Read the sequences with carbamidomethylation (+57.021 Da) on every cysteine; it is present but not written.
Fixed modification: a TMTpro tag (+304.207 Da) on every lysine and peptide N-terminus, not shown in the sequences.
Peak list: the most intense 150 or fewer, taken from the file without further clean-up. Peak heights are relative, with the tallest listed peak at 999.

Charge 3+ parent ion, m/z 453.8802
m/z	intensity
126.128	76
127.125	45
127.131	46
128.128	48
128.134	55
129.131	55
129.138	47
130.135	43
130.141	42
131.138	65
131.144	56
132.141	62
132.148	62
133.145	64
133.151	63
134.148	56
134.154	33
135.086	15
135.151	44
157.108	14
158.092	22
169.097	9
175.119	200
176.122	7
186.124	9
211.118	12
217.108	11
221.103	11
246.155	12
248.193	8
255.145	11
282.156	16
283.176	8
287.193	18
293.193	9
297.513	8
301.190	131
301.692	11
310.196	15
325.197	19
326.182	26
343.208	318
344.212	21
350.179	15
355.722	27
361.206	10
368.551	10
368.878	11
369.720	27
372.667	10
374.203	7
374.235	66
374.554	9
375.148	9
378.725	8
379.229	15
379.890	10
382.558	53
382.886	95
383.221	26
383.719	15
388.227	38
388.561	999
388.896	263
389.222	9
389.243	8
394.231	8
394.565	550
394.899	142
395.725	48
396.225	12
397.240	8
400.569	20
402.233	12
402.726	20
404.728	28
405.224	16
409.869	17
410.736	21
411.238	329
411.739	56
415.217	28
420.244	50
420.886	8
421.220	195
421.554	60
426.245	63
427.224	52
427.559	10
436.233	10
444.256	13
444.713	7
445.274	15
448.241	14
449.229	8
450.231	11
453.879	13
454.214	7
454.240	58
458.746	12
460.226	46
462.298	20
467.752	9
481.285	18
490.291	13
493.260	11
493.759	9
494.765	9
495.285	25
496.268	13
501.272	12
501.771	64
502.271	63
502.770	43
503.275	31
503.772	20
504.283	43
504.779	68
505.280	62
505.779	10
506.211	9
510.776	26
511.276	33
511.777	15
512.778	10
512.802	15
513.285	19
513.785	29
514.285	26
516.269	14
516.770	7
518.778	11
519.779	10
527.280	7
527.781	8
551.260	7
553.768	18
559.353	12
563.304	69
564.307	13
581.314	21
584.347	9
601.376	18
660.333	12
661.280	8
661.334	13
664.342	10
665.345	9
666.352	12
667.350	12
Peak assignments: 175.12 = y1 | 246.16 = y2 | 343.21 = y3 | 661.28 = y5 | 444.71 = y7(2+) | 350.18 = b3(2+) | 157.11 = y1-H2O | 158.09 = y1-NH3 | 325.20 = y3-H2O | 326.18 = y3-NH3 | 426.25 = y4-H3PO4 | 506.21 = y4-H2O | 563.30 = y5-H3PO4 | 282.16 = y5-H3PO4(2+) | 395.73 = y7-H3PO4(2+) | 445.27 = b2-H3PO4 | 601.38 = b3-H3PO4 | 301.19 = b3-H3PO4(2+) | 369.72 = b4-H3PO4(2+) | 460.23 = b5-H3PO4(2+) | 421.22 = prec-H3PO4(3+) | 453.88 = prec(3+) | 126.13 = tag reporter | 127.13 = tag reporter | 127.13 = tag reporter | 128.13 = tag reporter | 128.13 = tag reporter | 129.13 = tag reporter | 129.14 = tag reporter | 130.14 = tag reporter | 130.14 = tag reporter | 131.14 = tag reporter | 131.14 = tag reporter | 132.14 = tag reporter | 132.15 = tag reporter | 133.15 = tag reporter | 133.15 = tag reporter | 134.15 = tag reporter | 134.15 = tag reporter | 135.15 = tag reporter | 176.12 = y1 iso1 | 301.69 = b3-H3PO4(2+) iso1 | 344.21 = y3 iso1 | 396.23 = y7-H3PO4(2+) iso1 | 421.55 = prec-H3PO4(3+) iso1 | 454.21 = prec(3+) iso1 | 564.31 = y5-H3PO4 iso1
Putative peptide: S(+79.97)ARHT(+79.97)PAR (99%)
Mods: phosphorylation on S1 and phosphorylation on T5
Formula: C44[13C]7H89N17[15N]2O20P2
Calculated mass: 1358.6182 Da
Mass error: +0.4 ppm
Matched intensity: 36%
Bonds covered: 5 of 7
Taxon: Homo sapiens
Stretches of unproven order: A2-R3, H4-T5

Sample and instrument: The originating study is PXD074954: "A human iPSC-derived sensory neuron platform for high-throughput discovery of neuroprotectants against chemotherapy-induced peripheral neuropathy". The material is from Homo sapiens. Sample conditions: run type: fraction series; extract: Fe-NTA phosphopeptide enrichment; fraction: 23. The proteins were cleaved with trypsin. Instrument = Orbitrap Ascend; fragmentation = HCD.